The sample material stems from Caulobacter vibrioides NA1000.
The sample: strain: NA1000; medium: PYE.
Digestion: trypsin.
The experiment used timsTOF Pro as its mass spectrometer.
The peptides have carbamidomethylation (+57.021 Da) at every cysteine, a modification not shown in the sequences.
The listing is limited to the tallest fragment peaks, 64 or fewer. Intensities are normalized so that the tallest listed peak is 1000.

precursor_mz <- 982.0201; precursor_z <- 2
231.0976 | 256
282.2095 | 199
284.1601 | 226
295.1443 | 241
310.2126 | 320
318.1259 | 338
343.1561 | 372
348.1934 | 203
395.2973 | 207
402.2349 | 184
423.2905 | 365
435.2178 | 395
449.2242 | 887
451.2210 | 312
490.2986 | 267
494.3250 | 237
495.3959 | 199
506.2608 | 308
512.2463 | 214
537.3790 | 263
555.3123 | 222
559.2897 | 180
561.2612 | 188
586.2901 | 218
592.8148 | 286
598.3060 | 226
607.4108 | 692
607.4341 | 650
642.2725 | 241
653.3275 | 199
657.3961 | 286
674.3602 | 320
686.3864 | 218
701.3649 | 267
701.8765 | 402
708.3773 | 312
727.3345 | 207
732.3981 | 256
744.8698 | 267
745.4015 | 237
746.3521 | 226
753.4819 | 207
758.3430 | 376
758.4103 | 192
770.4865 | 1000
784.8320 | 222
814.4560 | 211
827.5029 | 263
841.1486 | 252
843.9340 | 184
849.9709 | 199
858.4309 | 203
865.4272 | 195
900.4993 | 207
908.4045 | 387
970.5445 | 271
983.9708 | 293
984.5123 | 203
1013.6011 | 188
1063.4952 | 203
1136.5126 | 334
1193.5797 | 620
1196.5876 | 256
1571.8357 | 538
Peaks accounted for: y4 = 449.2242; y8 = 865.4272; y12 = 1193.5797; b4 = 423.2905; b6 +LA = 607.4108; b7 +Y = 770.4865; b8 +G = 827.5029; y2-H2O = 231.0976; y3-H2O = 318.1259; int(LPV) = 310.2126; int(LAY) = 348.1934
Ranked matches: {"ILPVLAYGPSSPYGVLSTE": "85%"}
Mods: none
Elemental formula: C92H143N19O28
Calculated mass: 1962.0350 Da
Matched intensity: 27%
Protein: M16 family peptidase (CCNA_02661, A0A0H3CB39)
Position in protein: 642-660
Termini: one end was not made by the enzyme